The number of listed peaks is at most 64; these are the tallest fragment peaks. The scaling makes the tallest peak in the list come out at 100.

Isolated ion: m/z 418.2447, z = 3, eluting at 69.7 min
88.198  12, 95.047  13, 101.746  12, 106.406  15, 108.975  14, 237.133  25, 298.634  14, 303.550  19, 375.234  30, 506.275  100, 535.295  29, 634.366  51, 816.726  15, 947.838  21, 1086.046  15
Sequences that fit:
1) VHIGQVIMSIR | very high, 99%
Mods: none | Molecular formula: C55H97N17O14S | Calculated monoisotopic mass: 1251.7122 Da | Mass error: +0.1 ppm | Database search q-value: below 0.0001 | Measured neutral mass: 1251.712 Da
Identified fragments:
88.198  12 <none>, 95.047  13 <none>, 101.746  12 <none>, 106.406  15 <none>, 108.975  14 <none>, 237.133  25 <b2+>, 298.634  14 <none>, 303.550  19 <none>, 375.234  30 <y3+>, 506.275  100 <y4+>, 535.295  29 <b5+>, 634.366  51 <b6+>, 816.726  15 <none>, 947.838  21 <none>, 1086.046  15 <none>

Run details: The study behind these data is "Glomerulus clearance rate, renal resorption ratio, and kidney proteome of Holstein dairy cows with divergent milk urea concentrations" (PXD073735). Species of origin: Bos taurus. Conditions of this sample: strain: German Holstein; material: kidney cortex and medulla; medium: total mixed ration, 15% crude protein. Proteins were digested with trypsin. Instrument of acquisition: Q Exactive HF.